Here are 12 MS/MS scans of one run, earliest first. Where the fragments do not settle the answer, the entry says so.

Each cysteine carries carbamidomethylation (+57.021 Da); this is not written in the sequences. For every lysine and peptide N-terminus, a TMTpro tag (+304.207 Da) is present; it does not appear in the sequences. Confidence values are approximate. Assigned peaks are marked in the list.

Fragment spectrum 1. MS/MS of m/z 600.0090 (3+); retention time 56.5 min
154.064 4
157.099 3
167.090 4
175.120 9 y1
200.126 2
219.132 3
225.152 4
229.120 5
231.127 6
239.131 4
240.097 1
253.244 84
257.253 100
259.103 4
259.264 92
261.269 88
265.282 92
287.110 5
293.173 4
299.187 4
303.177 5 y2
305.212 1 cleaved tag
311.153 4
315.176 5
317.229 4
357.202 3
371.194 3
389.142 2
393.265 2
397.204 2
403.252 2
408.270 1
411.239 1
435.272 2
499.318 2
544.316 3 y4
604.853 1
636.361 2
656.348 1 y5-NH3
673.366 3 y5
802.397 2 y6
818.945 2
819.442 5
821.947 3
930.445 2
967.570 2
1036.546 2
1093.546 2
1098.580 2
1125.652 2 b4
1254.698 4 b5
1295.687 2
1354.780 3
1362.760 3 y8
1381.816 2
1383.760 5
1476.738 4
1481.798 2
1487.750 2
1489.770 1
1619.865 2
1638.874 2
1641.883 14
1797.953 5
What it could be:
- MKQEEQLQR (90%)
Molecular formula: C64[13C]14H134N18[15N]4O23S | Mass error: -0.7 ppm | Matched intensity: 5% | Cleavages seen: 6 of 8

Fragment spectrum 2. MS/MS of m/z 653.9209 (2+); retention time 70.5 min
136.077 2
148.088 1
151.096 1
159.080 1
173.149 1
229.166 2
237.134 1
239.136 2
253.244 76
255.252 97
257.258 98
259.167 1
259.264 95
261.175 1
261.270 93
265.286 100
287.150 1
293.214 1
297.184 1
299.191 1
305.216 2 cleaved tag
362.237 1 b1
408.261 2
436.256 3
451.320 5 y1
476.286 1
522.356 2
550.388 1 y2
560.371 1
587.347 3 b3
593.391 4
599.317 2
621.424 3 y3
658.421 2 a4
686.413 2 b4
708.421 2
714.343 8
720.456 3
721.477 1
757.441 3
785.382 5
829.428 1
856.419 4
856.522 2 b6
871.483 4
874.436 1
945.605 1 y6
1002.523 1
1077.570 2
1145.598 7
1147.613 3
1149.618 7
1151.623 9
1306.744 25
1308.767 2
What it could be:
- GPQVAVK (90%)
Molecular formula: C47[13C]14H105N11[15N]4O15 | Mass error: +0.5 ppm | Matched intensity: 3% | Cleavages seen: 5 of 6

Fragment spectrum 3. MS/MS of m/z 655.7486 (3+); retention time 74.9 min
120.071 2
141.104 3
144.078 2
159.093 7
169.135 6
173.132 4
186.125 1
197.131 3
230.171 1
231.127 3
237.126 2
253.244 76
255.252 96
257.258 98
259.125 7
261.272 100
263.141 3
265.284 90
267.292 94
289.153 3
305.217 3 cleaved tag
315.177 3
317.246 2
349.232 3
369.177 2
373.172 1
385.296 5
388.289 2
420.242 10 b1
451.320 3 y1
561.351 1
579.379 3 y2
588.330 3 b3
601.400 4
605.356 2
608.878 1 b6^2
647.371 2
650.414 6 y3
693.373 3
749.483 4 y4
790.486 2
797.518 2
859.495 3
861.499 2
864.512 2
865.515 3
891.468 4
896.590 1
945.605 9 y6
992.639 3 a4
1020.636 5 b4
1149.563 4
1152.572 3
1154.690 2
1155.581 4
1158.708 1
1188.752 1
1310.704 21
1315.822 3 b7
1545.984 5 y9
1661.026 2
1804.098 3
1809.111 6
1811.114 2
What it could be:
- DPAKPVVAQK (90%)
Molecular formula: C71[13C]21H156N16[15N]6O23 | Mass error: -0.0 ppm | Matched intensity: 8% | Cleavages seen: 7 of 9

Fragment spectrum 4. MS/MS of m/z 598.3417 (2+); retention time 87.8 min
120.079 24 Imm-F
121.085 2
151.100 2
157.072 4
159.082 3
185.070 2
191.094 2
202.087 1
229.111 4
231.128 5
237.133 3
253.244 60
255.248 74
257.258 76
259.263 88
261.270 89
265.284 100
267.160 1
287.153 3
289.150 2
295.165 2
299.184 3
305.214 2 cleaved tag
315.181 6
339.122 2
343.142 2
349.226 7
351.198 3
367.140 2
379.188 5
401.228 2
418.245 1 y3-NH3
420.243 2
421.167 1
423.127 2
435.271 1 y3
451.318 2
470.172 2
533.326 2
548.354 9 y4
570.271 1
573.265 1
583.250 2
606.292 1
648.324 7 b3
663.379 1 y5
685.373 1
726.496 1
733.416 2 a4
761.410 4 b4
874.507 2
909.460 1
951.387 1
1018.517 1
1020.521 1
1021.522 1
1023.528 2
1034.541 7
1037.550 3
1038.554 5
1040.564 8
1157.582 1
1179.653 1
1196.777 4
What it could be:
- NNDLLFR (90%)
Molecular formula: C47[13C]7H87N13[15N]2O15 | Mass error: +0.6 ppm | Matched intensity: 8% | Cleavages seen: 3 of 6

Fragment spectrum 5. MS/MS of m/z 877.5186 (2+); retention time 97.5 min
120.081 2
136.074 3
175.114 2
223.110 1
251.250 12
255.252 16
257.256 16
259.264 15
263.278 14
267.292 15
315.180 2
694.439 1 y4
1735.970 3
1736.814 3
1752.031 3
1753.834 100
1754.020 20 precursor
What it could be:
- NGETLQISVGK (60%)
- other (40%)

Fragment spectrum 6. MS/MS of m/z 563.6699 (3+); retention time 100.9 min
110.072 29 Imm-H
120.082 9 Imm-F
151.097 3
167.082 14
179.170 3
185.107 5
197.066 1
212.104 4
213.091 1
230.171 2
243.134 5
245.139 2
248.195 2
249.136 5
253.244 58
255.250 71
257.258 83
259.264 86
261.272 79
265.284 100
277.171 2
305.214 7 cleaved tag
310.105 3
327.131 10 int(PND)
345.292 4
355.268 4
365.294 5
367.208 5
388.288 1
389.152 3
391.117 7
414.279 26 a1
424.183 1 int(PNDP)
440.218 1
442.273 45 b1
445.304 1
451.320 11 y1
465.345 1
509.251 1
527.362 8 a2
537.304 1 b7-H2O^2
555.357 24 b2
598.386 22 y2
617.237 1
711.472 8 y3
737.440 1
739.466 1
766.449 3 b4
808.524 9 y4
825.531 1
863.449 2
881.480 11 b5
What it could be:
- HLPNDPLFK (99%)
Molecular formula: C67[13C]14H127N15[15N]4O19 | Mass error: -1.7 ppm | Matched intensity: 28% | Cleavages seen: 7 of 8

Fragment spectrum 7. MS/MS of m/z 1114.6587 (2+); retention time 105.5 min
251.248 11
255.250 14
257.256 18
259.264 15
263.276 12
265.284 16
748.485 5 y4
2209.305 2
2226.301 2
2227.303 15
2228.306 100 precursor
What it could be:
- AEDKEWIPVTK (60%)
- other (40%)

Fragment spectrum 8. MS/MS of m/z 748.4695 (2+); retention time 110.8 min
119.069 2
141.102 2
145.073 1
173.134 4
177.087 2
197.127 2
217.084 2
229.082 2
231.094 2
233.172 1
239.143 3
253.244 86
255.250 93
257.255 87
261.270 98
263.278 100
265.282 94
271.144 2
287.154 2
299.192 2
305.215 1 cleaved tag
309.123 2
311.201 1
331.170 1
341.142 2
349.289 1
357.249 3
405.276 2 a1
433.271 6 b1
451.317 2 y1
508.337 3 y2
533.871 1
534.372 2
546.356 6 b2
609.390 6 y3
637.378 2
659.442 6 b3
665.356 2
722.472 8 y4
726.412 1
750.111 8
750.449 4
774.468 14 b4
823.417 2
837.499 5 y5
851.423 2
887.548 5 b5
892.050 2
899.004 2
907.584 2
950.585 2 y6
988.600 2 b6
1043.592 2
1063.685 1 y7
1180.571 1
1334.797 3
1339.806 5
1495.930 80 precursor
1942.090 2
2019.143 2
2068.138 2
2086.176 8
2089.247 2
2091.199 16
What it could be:
- QLIDITGK (90%)
Molecular formula: C55[13C]14H120N12[15N]4O19 | Mass error: -1.5 ppm | Matched intensity: 18% | Cleavages seen: 7 of 7

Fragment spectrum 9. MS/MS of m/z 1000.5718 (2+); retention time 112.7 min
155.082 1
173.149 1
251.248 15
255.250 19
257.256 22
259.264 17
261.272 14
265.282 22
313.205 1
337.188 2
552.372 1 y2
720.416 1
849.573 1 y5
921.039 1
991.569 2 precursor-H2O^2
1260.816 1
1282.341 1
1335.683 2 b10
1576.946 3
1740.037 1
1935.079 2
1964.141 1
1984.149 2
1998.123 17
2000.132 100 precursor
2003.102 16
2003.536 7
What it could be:
- VNTCGTDVIALTK (90%)
Molecular formula: C74[13C]14H152N18[15N]4O27S | Mass error: +1.1 ppm | Matched intensity: 38% | Cleavages seen: 3 of 12

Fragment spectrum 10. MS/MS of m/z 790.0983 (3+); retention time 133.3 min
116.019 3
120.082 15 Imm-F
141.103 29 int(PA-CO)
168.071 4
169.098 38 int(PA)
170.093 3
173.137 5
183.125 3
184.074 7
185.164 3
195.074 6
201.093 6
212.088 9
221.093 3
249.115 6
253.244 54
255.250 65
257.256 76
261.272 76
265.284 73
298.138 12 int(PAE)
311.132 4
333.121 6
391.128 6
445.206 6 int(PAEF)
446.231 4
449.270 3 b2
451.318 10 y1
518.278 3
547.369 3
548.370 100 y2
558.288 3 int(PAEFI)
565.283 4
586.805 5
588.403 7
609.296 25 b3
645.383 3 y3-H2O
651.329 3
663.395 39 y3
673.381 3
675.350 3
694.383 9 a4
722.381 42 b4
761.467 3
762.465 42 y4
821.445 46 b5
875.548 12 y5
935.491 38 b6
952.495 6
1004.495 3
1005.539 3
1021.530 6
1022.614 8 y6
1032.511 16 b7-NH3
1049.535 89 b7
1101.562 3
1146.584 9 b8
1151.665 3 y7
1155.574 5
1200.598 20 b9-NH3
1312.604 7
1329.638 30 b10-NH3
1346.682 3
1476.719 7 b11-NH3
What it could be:
- SGCIVNNPAEFIVDPK (99%)
Molecular formula: C93[13C]14H172N22[15N]4O31S | Mass error: -1.0 ppm | Matched intensity: 57% | Cleavages seen: 14 of 15

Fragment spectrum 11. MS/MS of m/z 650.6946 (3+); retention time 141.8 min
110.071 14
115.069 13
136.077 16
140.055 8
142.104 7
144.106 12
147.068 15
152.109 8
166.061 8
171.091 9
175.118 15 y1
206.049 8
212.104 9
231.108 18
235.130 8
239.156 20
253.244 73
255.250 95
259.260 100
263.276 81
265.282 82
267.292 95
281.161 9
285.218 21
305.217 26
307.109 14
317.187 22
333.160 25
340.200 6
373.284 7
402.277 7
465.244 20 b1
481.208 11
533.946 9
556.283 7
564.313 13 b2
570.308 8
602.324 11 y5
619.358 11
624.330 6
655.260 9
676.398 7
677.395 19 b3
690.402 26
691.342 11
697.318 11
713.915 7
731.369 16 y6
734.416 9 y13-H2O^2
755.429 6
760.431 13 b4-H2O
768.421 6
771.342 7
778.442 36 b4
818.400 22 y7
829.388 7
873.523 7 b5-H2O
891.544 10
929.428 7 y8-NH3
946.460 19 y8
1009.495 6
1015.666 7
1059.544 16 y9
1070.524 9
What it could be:
- CVLTLLQSEEQAVR (99%)
Molecular formula: C77[13C]7H145N21[15N]2O27S | Mass error: +2.2 ppm | Matched intensity: 18% | Cleavages seen: 10 of 13 | Protein: tRNA (32-2'-O)-methyltransferase regulator THADA (Thada, A0A9J7G4P3)

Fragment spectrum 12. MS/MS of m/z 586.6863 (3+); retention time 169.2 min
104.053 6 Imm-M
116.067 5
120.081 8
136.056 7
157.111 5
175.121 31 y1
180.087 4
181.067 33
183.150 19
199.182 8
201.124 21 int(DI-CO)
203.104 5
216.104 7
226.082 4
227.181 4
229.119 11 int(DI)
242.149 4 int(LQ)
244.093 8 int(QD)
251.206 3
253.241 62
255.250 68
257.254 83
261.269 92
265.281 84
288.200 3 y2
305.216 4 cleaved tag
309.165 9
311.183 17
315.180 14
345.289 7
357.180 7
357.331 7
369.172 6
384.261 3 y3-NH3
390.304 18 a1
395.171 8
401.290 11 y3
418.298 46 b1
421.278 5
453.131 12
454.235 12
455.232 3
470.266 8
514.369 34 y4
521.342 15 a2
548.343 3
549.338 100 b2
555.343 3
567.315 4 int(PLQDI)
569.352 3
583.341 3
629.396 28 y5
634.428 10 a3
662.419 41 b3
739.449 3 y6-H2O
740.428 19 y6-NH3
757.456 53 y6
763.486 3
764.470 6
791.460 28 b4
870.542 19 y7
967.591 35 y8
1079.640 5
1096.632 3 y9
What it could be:
- LMIEPLQDILIR (99%)
Molecular formula: C74[13C]7H141N17[15N]2O21S | Mass error: -4.3 ppm | Matched intensity: 47% | Cleavages seen: 11 of 11 | Protein: Cullin-2 (Cul2, G3HT32)

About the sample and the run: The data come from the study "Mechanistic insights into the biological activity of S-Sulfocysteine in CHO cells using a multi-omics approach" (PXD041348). The sample derives from Cricetulus griseus. Digestion: trypsin. Data were collected on timsTOF Pro.